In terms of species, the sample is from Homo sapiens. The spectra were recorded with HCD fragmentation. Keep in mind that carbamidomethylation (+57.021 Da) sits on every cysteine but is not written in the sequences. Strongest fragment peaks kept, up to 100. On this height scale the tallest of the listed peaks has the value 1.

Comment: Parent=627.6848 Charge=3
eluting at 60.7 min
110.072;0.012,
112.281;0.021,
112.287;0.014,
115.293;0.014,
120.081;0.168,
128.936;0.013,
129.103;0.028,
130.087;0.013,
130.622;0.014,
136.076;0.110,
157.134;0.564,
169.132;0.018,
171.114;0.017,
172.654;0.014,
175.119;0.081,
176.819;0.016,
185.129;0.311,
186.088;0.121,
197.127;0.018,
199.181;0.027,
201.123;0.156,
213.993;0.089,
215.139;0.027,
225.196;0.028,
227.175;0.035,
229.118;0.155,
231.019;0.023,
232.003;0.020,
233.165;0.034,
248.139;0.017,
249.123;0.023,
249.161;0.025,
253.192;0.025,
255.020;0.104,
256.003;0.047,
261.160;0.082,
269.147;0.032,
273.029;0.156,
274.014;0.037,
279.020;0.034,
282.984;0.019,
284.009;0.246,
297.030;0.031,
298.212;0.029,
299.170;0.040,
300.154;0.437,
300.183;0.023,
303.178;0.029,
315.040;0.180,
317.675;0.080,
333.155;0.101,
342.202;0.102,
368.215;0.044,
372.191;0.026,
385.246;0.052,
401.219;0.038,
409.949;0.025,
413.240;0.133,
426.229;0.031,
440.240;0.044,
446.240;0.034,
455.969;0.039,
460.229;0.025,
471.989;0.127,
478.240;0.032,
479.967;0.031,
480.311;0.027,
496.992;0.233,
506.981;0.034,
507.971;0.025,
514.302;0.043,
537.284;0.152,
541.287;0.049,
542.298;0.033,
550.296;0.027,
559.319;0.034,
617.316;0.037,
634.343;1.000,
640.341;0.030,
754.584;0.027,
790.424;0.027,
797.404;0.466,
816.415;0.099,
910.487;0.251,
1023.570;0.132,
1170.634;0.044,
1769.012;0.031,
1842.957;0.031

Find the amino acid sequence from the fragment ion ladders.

Precursor neutral mass is 1880.033 Da (m/z 627.6848, charge state 3+).

The y ladder begins at 19.018 (water plus a proton) and is read from the C-terminus:
y1 175.119: +156.101 = R
y2 303.178: +128.059 = Q
y3 440.240: +137.062 = H
y4 537.284: +97.044 = P
y5 634.343: +97.059 = P
y6 797.404: +163.061 = Y
y7 910.487: +113.083 = L/I
y8 1023.570: +113.083 = L/I
y9 1170.634: +147.064 = F
Remainder from the last y ion to MH+: 710.41 = a stretch that the mass alone does not identify

The b ladder begins at 1.007 (a proton) and is read from the N-terminus:
b2 185.129: +184.122 = possibly A + L/I (order not shown)
b3 300.154: +115.025 = D
b4 413.240: +113.086 = L/I

Given the precursor mass, the b ion at 413.240 and the y ion at 1170.634 break bonds that are 298.17 apart: a stretch that the mass alone does not identify

Sequence with mass gaps: [184.122 Da]DL[298.17 Da]FLLYPPHQR. L = Leu or Ile.

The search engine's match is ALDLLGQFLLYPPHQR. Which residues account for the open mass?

AL weighs 184.121, for the gap of 184.122.
LGQ weighs 298.164, for the gap of 298.17.
Its calculated mass is 1880.031 Da, and the precursor gives 1880.033.

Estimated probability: 99%
Peak annotations: 110.072 Imm-H; 120.081 Imm-F; 136.076 Imm-Y; 157.134 a2; 171.114 internal-LG; 175.119 y1; 185.129 b2; 186.088 internal-GQ; 199.181 internal-LL-CO; 201.123 internal-LD-CO; 227.175 internal-LL; 229.118 internal-LD; 233.165 internal-FL-CO; 261.160 internal-FL; 269.147 y4²⁺; 299.170 internal-LGQ; 300.154 b3; 303.178 y2; 317.675 y5²⁺; 333.155 internal-GQF; 342.202 internal-LDL; 385.246 a4; 413.240 b4; 440.240 y3; 446.240 internal-LGQF; 460.229 internal-PPHQ; 537.284 y4; 617.316 y5-NH3; 634.343 y5; 797.404 y6; 910.487 y7; 1023.570 y8; 1170.634 y9